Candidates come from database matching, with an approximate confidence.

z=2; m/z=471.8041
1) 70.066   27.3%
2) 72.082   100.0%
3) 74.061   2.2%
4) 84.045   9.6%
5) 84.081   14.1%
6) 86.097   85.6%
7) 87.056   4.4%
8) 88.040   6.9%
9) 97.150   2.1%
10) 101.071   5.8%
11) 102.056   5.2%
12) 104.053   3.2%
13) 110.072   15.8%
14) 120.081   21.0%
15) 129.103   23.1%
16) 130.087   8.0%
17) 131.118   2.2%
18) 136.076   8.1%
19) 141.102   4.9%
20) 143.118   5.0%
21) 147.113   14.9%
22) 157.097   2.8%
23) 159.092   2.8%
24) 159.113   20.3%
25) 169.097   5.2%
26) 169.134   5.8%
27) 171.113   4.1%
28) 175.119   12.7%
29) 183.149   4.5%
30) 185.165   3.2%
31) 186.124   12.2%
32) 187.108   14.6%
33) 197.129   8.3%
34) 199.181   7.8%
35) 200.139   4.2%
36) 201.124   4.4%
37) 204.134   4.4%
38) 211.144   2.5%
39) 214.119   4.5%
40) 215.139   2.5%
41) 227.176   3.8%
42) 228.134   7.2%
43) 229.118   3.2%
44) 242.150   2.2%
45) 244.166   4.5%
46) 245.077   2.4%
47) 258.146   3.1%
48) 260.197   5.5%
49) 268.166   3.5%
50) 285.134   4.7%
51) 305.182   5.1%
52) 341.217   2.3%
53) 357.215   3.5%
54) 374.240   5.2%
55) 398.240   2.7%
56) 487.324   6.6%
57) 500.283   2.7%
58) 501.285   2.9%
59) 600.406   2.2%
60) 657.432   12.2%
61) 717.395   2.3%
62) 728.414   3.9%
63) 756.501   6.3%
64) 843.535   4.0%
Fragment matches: {"147.11": "y1 +K", "260.20": "y2 +I", "374.24": "y3 +N", "487.32": "y4 +L", "244.17": "y4²⁺", "600.41": "y5 +I", "657.43": "y6 +G", "756.50": "y7 +V", "843.54": "y8 +S", "187.11": "b2 +VS", "129.10": "y1-H2O", "130.09": "y1-NH3", "357.22": "y3-NH3", "169.10": "b2-H2O", "268.17": "b3-H2O", "159.11": "a2", "143.12": "GI-CO internal", "157.10": "VG internal", "171.11": "GI internal", "199.18": "IL-CO internal", "200.14": "LN-CO internal", "227.18": "IL internal", "228.13": "LN internal", "341.22": "ILN internal", "398.24": "GILN internal", "72.08": "imm(V)", "84.08": "imm(K-NH3)", "86.10": "imm(L/I)", "87.06": "imm(N)"}
Ranking:
#1 VSVGILNIK - 0.99
Mods: none
Elemental formula: C43H79N11O12
Calculated monoisotopic mass: 941.5910 Da
Mass error: +2.8 ppm
Bond coverage: 8 of 8
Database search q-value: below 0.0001
Protein: Centrosomal protein of 76 kDa (Cep76, Q0VEJ0)
Protein positions: 241-249
Order not fixed by the main ion series: none

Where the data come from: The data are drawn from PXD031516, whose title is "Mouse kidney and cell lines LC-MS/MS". Material from Mus musculus was analysed. Sample conditions: genotype: wild type. Cleaved with trypsin. The method of fragmentation was HCD.